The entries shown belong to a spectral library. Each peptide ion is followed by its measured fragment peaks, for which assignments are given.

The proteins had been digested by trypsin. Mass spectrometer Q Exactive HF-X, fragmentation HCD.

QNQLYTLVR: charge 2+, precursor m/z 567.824
101.0727,"0.17" a(1);
104.0546,"0.22";
129.1040,"0.13";
130.0879,"0.11";
136.0778,"0.12" immonium Y;
145.0989,"0.14";
147.1149,"0.23";
175.1215,"0.20" y(1);
185.1673,"0.26";
186.1263,"0.17";
189.0718,"0.69";
213.1626,"0.13";
225.1015,"0.10" b(2)-H2O;
226.0854,"0.14" b(2)-NH3;
243.1119,"0.11" b(2);
270.1847,"0.10";
274.1907,"0.32" y(2);
302.1572,"0.94";
354.1451,"0.37" b(3)-NH3;
373.2320,"0.17";
401.2275,"0.11";
442.2466,"0.14";
488.3253,"0.31" y(4);
506.2454,"0.24";
550.3069,"0.10";
557.2759,"0.20";
558.8200,"0.49" p-H2O 2+;
621.2733,"0.47";
634.3652,"0.22" y(5)-NH3;
651.3908,"0.51" y(5);
670.3615,"0.43";
734.3581,"1.00";
764.4760,"0.26" y(6);
769.4304,"0.27";
776.4053,"0.12";
833.4285,"0.48";
847.4801,"0.12";
892.5382,"0.17" y(7);
939.5369,"0.13";
1003.5366,"0.22"
Assignment confidence: high, 99%

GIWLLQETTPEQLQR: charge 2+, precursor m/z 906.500
110.0730,"0.10";
136.0776,"1.00";
143.1199,"0.19" a(2);
155.0836,"0.10";
159.0937,"0.40" immonium W;
171.1153,"0.13" b(2);
175.1216,"0.10" y(1);
197.1311,"0.10";
300.1751,"0.10" internal IW;
329.1496,"0.10";
357.1966,"0.51" b(3);
442.2879,"0.10" a(4);
470.2828,"0.32" b(4);
583.3695,"0.12" b(5);
700.8800,"0.10";
759.3542,"0.08";
769.7151,"0.32";
770.0502,"0.28";
770.4242,"0.50" y(6);
824.0717,"0.13";
824.4037,"0.12";
852.4316,"0.10";
871.4914,"0.17";
878.4323,"0.16";
888.4077,"0.15";
889.3933,"0.11";
950.4796,"0.19";
972.5236,"0.30" y(8);
982.9880,"0.10";
1062.0288,"0.14";
1063.5599,"0.09";
1101.5664,"0.34" y(9);
1105.5435,"0.16";
1150.5984,"0.20";
1154.0741,"0.48";
1155.0500,"0.12";
1212.6068,"0.10" y(10)-NH3;
1229.6271,"0.41" y(10);
1287.6616,"0.09";
1342.7146,"0.23" y(11)
Assignment confidence: high, 99%